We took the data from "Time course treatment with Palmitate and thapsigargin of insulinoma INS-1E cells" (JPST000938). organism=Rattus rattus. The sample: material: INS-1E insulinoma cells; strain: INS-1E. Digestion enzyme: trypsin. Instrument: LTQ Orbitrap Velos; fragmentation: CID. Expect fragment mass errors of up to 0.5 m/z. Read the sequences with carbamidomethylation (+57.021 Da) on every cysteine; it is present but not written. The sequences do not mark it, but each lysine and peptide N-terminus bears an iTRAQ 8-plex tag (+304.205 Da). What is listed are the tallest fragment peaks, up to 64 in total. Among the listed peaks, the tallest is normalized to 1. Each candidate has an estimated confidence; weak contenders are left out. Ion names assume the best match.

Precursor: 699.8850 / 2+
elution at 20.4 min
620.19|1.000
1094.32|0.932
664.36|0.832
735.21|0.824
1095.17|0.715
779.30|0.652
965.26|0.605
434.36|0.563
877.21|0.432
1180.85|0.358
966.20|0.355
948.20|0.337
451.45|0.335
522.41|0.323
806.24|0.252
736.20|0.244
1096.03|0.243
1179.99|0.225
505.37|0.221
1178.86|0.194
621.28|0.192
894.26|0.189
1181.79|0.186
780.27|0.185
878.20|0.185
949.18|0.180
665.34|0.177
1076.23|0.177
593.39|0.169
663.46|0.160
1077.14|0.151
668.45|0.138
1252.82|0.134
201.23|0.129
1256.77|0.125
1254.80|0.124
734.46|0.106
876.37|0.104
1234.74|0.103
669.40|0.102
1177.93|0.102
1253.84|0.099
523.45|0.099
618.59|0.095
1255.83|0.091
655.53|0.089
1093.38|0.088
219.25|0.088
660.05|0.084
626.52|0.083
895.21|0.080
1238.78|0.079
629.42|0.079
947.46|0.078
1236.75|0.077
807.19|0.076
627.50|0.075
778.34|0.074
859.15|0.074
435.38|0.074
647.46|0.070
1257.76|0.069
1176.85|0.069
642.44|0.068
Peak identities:
620.19,b3
664.36,y4
735.21,b4
779.30,y5
965.26,y7
434.36,b1
877.21,b6
966.20,y7 13C
948.20,b7
451.45,y1
522.41,y2
806.24,b5
736.20,b4 13C
505.37,b2 or y2-NH3
621.28,b3 13C
894.26,y6
780.27,y5 13C
878.20,b6 13C
949.18,b7 13C
665.34,y4 13C
593.39,y3
876.37,y6-H2O
523.45,y2 13C
895.21,y6 13C
947.46,y7-H2O
807.19,b5 13C
778.34,a5
859.15,b6-H2O
435.38,b1 13C
647.46,y4-NH3
Putative IDs:
1) EADDAAAK (0.99)
PTMs: only the fixed ones
Formula: C45[13C]14H99N15[15N]2O21
Theoretical neutral mass: 1397.7612 Da
Precursor error: -4.1 ppm
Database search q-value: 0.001
Observed mass: 1397.755 Da